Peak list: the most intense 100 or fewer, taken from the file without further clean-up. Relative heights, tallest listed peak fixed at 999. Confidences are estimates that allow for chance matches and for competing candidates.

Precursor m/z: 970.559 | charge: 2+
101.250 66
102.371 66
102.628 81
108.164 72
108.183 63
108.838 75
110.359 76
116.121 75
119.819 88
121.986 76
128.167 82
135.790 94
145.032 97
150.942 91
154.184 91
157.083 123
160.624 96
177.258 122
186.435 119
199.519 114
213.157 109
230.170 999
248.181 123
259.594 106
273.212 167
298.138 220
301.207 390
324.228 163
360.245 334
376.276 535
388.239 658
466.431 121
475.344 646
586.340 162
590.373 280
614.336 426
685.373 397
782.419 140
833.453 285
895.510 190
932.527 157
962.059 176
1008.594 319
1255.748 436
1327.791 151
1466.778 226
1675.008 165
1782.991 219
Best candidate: [+229.1629]-ASPEAPLLVNEDVK[+229.1629] (high)
Molecular formula: C81[13C]8H148N18[15N]2O27
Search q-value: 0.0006
Taxon: Canis lupus
Observed mass: 1939.103 Da
Specificity: one end was not made by the enzyme
Peak annotations: 230.170 [whole tag]; 273.212 [a1]; 298.138 [int PEA]; 301.207 [b1]; 324.228 [int PLL]; 360.245 [a2]; 376.276 [y1]; 388.239 [b2]; 475.344 [y2]; 586.340 [a4]; 590.373 [y3]; 614.336 [b4]; 685.373 [b5]; 782.419 [b6]; 833.453 [y5]; 895.510 [b7]; 932.527 [y6]; 1008.594 [b8]; 1255.748 [y9]

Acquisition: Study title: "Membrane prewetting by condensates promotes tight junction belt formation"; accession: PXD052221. Organism(s): Canis lupus familiaris. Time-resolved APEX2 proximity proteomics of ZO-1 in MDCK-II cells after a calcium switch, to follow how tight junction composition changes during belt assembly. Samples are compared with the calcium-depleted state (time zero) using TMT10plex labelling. Recorded for this sample: strain: MDCK-II. Digestion of the proteins employed trypsin. Recorded on Orbitrap Fusion Lumos.